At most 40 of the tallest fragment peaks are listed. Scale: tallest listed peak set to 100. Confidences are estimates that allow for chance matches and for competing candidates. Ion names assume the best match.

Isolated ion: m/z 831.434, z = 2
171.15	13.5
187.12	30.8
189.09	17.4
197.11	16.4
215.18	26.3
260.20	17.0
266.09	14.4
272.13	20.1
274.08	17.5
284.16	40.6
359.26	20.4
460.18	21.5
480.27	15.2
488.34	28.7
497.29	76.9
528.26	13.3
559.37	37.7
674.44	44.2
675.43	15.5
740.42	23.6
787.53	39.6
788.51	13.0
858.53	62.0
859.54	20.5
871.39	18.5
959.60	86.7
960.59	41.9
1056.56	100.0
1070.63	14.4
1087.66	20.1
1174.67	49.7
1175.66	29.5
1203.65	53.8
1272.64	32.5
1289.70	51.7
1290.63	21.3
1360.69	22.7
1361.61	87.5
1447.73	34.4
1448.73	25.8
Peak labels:
mz,ion
187.12,a2
197.11,b2-H2O
215.18,b2
260.20,y2
274.08,a3
284.16,b3-H2O
359.26,y3
460.18,a5
480.27,y9^2
488.34,y4 or b5
559.37,y5
674.44,y6
675.43,y6 iso1
787.53,y7
788.51,y7 iso1
858.53,y8
859.54,y8 iso1
959.60,y9
960.59,y9 iso1
1070.63,y10-NH3
1087.66,y10
1174.67,y11
1175.66,y11 iso1
1272.64,y12-NH3
1289.70,y12
1290.63,y12 iso1
1360.69,y13
1447.73,y14
1448.73,y14 iso1
Peptide candidates:
- LTSADSQTAIDAEVIK, probability 99%
Formula: C70H120N18O28; Share of listed intensity explained: 67%; Neutral mass: 1660.853 Da; Order not fixed by the main ion series: L1-T2, A12-E13, I15-K16

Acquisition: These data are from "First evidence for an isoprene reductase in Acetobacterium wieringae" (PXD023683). Sample conditions: organism: enrichment culture (Acetobacterium wieringae and Comamonas sp.); material: cells; medium: H2/bicarbonate minimal medium; treatment: no isoprene; time: 10 days. Digestion of the proteins employed trypsin. Instrument: Orbitrap Fusion Lumos, HCD. MS2 resolution: low (0.5 m/z tolerance).